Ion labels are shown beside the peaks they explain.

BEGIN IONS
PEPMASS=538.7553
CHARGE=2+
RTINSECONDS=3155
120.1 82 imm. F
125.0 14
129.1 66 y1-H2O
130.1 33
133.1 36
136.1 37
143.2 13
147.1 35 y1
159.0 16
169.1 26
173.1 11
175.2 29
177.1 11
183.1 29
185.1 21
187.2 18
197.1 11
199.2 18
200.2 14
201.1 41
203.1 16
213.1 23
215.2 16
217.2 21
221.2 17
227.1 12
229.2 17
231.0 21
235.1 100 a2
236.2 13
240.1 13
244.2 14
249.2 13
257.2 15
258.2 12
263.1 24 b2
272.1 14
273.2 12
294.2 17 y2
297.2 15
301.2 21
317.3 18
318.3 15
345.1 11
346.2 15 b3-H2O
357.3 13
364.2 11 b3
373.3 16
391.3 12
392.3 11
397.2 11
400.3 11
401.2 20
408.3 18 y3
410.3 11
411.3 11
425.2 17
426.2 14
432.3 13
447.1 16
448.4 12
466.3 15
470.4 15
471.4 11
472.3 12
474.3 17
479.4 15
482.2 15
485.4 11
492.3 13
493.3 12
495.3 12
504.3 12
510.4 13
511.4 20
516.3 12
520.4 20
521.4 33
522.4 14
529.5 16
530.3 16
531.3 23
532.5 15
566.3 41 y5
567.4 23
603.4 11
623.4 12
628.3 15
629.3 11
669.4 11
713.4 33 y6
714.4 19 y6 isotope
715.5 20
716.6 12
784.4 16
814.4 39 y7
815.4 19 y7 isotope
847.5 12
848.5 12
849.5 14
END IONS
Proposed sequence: DFTFSANFK, near certain, 99%
Modified residues: none
Molecular formula: C51H69N11O15
Error: -1.3 ppm
Matched intensity: 27%
Bonds covered: 6 of 8
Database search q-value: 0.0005
Source protein: Golgi apparatus protein 1 (A0A913YS66)
Taxon: Exaiptasia diaphana

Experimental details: Taxonomy: Exaiptasia diaphana. Sample details: material: host tissue fraction (symbionts removed). Proteolysis: trypsin. Setup: Orbitrap Fusion Lumos, HCD. Low-resolution MS/MS; allow 0.5 m/z on fragment masses.